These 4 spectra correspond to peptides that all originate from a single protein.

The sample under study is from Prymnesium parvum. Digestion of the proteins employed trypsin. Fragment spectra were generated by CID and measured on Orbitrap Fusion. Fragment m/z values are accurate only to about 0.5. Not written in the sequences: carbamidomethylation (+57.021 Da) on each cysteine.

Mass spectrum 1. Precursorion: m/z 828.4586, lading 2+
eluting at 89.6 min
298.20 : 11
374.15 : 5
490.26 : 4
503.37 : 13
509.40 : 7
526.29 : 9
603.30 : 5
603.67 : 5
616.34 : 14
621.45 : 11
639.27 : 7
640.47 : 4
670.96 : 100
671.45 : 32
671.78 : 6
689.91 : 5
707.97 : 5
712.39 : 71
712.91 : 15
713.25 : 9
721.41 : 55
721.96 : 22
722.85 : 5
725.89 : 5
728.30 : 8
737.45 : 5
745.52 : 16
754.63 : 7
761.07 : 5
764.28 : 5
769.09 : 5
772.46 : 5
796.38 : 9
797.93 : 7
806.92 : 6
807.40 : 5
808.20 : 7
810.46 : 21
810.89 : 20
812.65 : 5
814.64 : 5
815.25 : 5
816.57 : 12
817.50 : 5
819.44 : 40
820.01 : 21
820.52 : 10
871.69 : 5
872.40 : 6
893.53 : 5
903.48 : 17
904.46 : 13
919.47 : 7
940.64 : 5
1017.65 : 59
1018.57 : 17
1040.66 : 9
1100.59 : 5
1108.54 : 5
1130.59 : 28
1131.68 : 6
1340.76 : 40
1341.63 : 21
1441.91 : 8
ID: ITTPLLNSAELEQVK 99%
Ions assigned: 670.96 (y12++), 1017.65 (y9), 721.41 (y13++), 1340.76 (y12), 819.44 (prec-H2O++), 1130.59 (y10), 1341.63 (y12 M+1), 1018.57 (y9 M+1), 903.48 (y8), 745.52 (y6), 616.34 (y5), 503.37 (y4), 816.57 (y7), 621.45 (b6-H2O), 298.20 (b3-H2O), 526.29 (b5), 1040.66 (b10), 1441.91 (y13), 728.30 (y6-NH3), 639.27 (b6), 1131.68 (y10 M+1), 817.50 (y7 M+1), 374.15 (y3), 893.53 (b9-H2O)

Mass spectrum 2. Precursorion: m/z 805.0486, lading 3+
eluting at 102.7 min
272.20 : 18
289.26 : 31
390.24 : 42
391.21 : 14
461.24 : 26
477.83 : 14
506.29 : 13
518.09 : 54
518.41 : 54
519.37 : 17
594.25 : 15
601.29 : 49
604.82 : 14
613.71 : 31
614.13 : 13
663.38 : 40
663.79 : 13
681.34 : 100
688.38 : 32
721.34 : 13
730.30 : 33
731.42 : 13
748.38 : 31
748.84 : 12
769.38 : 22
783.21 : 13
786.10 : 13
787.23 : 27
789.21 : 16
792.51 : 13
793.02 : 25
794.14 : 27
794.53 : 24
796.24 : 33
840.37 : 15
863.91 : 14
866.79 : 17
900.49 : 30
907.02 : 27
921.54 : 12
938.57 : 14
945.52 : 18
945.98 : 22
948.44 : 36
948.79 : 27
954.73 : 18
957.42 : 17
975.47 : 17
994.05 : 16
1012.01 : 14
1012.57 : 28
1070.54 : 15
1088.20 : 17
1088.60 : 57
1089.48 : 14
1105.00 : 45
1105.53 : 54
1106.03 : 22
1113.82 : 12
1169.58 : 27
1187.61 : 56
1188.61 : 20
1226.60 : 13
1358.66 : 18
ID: SVGFDPADSVIVGNTCLYGATGGR 99%
Ions assigned: 681.34 (y7), 1088.60 (b11), 1187.61 (b12), 518.41 (y6), 390.24 (y4), 663.38 (y13++), 948.44 (b18++), 730.30 (b15++), 289.26 (y3), 613.71 (y12++), 1169.58 (y11), 461.24 (y5), 794.53 (y8), 769.38 (y15++), 1188.61 (b12 M+1), 272.20 (y3-NH3), 945.52 (y19-H2O++), 954.73 (y19++), 1358.66 (b14), 975.47 (b10), 866.79 (b17++), 957.42 (b10-H2O), 519.37 (y6 M+1), 594.25 (b12++), 1070.54 (b11-H2O), 1089.48 (b11 M+1), 477.83 (y9++), 604.82 (y12-H2O++), 1012.01 (y20++), 721.34 (b15-H2O++), 1226.60 (y12), 506.29 (b5)

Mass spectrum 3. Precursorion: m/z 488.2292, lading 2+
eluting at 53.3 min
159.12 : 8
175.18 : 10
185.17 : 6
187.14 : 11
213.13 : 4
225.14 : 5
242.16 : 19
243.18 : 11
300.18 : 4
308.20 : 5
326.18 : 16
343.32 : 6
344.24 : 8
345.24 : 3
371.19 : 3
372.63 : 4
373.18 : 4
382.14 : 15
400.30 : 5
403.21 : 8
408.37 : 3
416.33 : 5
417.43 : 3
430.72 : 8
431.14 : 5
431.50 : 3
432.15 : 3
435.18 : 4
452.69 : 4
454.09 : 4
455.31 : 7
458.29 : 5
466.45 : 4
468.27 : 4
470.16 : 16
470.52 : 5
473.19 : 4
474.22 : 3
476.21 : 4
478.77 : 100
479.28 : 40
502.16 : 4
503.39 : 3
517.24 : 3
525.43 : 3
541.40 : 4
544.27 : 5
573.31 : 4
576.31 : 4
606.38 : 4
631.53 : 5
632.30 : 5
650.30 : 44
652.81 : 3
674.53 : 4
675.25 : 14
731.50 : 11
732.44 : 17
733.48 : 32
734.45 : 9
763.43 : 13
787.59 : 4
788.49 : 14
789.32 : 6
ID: DPLCSLDR 98%
Ions assigned: 478.77 (prec-H2O++), 650.30 (y5), 326.18 (b3), 382.14 (y6++), 763.43 (y6), 175.18 (y1), 403.21 (y3), 185.17 (a2), 308.20 (b3-H2O), 632.30 (y5-H2O), 468.27 (b4-H2O), 573.31 (b5), 213.13 (b2)

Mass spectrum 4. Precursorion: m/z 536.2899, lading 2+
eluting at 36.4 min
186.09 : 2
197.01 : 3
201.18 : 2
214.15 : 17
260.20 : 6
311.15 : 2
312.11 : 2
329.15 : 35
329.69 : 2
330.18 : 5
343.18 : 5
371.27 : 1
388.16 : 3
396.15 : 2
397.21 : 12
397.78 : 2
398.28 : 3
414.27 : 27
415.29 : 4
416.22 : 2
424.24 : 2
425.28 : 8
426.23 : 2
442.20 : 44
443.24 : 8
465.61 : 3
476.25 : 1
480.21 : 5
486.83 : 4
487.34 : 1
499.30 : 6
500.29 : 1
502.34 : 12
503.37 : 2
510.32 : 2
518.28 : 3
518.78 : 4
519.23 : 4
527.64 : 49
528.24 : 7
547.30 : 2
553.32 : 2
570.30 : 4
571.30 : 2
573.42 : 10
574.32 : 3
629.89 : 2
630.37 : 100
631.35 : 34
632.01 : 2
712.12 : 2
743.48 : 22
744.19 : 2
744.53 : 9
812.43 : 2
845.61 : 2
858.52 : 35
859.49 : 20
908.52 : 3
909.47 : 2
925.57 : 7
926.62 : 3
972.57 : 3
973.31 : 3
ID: VNDIGANQLK 99%
Ions assigned: 630.37 (y6), 527.64 (prec-H2O++), 442.20 (b4), 858.52 (y8), 329.15 (b3), 631.35 (y6 M+1), 414.27 (a4), 743.48 (y7), 859.49 (y8 M+1), 214.15 (b2), 502.34 (y4), 573.42 (y5), 443.24 (b4 M+1), 425.28 (b4-NH3), 925.57 (b9), 499.30 (b5), 260.20 (y2), 570.30 (b6), 486.83 (y9++), 926.62 (b9 M+1), 574.32 (y5 M+1), 388.16 (y3), 972.57 (y9), 908.52 (b9-NH3), 553.32 (b6-NH3), 312.11 (b3-NH3), 424.24 (b4-H2O), 503.37 (y4 M+1), 812.43 (b8), 426.23 (b4-NH3 M+1), 571.30 (b6 M+1), 500.29 (b5 M+1)

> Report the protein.
glutamate synthase (ferredoxin) (AB1Y20_015122, A0AB34JWX6).